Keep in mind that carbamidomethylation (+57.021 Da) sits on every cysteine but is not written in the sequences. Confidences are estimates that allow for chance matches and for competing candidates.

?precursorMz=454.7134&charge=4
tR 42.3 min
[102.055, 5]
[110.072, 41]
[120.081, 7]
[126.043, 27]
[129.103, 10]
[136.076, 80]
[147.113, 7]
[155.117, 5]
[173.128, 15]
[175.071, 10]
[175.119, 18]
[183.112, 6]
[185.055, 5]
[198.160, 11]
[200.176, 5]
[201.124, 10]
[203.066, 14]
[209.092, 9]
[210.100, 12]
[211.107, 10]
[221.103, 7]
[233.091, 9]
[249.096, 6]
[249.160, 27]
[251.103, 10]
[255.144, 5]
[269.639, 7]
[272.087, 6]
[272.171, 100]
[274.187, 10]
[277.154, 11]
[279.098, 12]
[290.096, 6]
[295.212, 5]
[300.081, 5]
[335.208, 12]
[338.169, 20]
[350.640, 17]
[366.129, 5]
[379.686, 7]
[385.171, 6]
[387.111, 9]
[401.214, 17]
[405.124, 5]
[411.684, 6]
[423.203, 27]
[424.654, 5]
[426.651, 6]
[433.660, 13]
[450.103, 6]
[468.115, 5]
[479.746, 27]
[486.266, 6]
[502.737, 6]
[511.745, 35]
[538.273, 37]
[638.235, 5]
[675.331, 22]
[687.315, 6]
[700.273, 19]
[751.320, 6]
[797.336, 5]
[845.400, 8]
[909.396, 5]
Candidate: IYDSDSILSM(ox)HHEPR
Confidence: very strong, 99%
Mods: oxidation on M10 | Molecular formula: C77H118N22O27S | Explained intensity: 66% | Cleavages seen: 9 of 14 | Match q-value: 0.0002 | Observed mass: 1814.824 Da | Order taken from the database: I1-Y2, D3-I7
Assigned peaks: 102.055 (imm(E)); 110.072 (imm(H)); 136.076 (imm(Y)); 173.128 (int SI-CO); 175.071 (int DS-CO); 175.119 (y1); 183.112 (int SI-H2O); 185.055 (int DS-H2O); 201.124 (int SI); 203.066 (int DS); 249.160 (a2); 251.103 (int YD-CO); 255.144 (y2-NH3); 269.639 (y4++); 272.087 (int SDS-H2O); 272.171 (y2); 277.154 (b2); 279.098 (int YD); 290.096 (int SDS); 338.169 (y5++); 366.129 (int YDS); 379.686 (y6-CH4SO++); 401.214 (y3); 405.124 (int DSDS); 411.684 (y6++); 479.746 (y8-CH4SO++); 502.737 (y8-H2O++); 511.745 (y8++); 538.273 (y4); 675.331 (y5); 845.400 (y7-CH4SO); 909.396 (y7)

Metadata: The digesting enzyme was trypsin. MS/MS on Q Exactive HF, fragmentation by HCD.